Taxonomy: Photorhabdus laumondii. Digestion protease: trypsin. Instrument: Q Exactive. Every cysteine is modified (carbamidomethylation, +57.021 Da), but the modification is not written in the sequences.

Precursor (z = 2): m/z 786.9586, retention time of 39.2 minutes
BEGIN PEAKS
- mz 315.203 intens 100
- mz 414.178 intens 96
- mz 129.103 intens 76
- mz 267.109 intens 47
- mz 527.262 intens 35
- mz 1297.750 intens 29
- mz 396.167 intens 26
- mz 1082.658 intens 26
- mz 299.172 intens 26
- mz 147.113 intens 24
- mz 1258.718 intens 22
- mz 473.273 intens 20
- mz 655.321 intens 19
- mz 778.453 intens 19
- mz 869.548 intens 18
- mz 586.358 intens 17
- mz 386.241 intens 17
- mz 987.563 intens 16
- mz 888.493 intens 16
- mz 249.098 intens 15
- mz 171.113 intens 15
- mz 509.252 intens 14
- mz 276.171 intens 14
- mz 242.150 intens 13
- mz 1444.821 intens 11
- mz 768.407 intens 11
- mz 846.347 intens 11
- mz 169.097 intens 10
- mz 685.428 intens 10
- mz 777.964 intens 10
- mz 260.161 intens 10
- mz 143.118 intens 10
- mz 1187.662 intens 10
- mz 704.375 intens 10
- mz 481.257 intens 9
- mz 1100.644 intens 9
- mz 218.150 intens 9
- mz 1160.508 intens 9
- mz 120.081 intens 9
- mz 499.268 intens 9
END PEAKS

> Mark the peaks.
147.113,y1
218.150,y2
315.203,y3
386.241,y4
473.273,y5
586.358,y6
685.428,y7
869.548,y9
1082.658,y12
1297.750,y14
1444.821,y15
276.171,b2
704.375,b7
888.493,b9
987.563,b10
1100.644,b11
1258.718,b13
129.103,y1-H2O
778.453,precursor-NH3++
143.118,internal-VA-CO
169.097,internal-AP
171.113,internal-VA
120.081,Imm-F

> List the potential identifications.
KFSQGGVALVLSAPAK
Estimated confidence: 0.99